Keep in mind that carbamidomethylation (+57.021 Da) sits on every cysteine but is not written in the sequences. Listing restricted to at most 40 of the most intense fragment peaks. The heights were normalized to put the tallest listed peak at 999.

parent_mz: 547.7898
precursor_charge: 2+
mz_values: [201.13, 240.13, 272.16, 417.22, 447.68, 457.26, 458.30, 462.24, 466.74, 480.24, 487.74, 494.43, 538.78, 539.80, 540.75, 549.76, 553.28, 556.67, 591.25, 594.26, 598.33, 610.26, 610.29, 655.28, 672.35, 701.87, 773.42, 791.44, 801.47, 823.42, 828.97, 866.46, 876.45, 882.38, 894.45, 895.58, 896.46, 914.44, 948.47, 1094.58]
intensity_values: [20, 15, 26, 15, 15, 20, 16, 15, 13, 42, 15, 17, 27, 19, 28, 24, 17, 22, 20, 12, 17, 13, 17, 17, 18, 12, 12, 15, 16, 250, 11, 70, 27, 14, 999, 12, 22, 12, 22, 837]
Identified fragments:
480.24 → y4
823.42 → y6 +K[hydroxyisobutyryl]E
894.45 → y7 +A
272.16 → b3 +SIA
672.35 → b6 +K[hydroxyisobutyryl]EG
948.47 → b8 +FE
462.24 → y4-H2O
876.45 → y7-H2O
538.78 → prec-H2O(2+)
Call: SIAK[hydroxyisobutyryl]EGFEK - 0.90
Modified residues: hydroxyisobutyrylation on K4 | Molecular formula: C49H79N11O17 | Theoretical neutral mass: 1093.5655 Da | Error: -0.4 ppm | Backbone bonds with an ion: 5 of 8 | From protein: 60 kDa heat shock protein, mitochondrial (Hspd1, P63038) | Position in protein: 122-130 | Organism: Mus musculus

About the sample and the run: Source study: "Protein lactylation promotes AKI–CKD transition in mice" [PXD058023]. The sample material stems from Mus musculus. The protease used was trypsin. Data were collected on timsTOF Pro. The peak lists were processed by MaxQuant, which moves fragments of known charge to their 1+ m/z.